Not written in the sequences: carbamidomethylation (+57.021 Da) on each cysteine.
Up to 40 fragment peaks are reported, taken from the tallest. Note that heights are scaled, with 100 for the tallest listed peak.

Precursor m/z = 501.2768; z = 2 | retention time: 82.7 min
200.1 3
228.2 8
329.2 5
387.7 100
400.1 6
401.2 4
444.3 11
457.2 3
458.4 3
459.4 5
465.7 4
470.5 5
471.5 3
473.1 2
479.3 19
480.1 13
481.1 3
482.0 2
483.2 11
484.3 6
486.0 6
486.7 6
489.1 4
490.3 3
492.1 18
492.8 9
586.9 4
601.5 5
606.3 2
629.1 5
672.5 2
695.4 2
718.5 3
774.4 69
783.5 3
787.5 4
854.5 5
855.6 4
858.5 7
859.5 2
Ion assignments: 606.3 = y5, 774.4 = y7 +PA, 387.7 = y7++, 444.3 = y8++ +I, 228.2 = b2 +[Carbamyl]-AI, 483.2 = b5 +PAS, 695.4 = b7 +VI, 200.1 = a2, 492.1 = precursor-H2O++
Candidate: [Carbamyl]-AIPASVICK [85%]
Elemental formula: C43H76N12O13S
Explained intensity: 59%
Bond coverage: 5 of 8
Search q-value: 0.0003
Source protein: 2-oxoglutarate dehydrogenase E1 component (odhA, P23129)
Species: Bacillus subtilis
Observed mass: 1000.539 Da

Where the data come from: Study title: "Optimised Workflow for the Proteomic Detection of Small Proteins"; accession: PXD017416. Sample source (organism): Bacillus subtilis subsp. subtilis str. 168. Recorded for this sample: strain: 168 trp+; material: cells; extract: Lys-C digest; method: LTQ Orbitrap Elite, CID. The fragments were produced by CID. Fragment tolerance: 0.5 m/z.